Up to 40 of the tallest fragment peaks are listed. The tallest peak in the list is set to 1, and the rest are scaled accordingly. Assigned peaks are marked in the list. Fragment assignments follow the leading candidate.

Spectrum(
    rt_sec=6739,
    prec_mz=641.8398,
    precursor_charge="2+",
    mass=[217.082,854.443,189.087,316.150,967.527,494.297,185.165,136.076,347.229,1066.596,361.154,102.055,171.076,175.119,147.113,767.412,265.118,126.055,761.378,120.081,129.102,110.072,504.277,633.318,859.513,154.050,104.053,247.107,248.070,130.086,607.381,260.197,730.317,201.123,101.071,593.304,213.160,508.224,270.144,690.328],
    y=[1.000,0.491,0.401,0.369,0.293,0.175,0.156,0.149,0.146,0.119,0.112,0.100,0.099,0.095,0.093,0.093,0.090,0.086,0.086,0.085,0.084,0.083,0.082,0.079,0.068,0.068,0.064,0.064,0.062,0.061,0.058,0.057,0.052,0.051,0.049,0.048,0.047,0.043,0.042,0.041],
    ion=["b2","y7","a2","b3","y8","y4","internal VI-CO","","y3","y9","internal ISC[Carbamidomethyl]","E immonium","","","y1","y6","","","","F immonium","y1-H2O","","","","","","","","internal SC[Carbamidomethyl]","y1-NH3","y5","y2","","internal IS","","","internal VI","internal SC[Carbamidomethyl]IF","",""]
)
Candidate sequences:
- SEVISC[Carbamidomethyl]IFSLK, 99%
Modifications: carbamidomethylation on C6
Cleavages seen: 9 of 10
Residues whose order the peaks leave open: S1-E2

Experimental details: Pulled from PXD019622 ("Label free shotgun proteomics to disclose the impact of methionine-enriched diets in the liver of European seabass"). Origin (species): Dicentrarchus labrax. Sample details: material: liver; time: 85 days of feeding. The protease used was trypsin. Instrument | Q Exactive.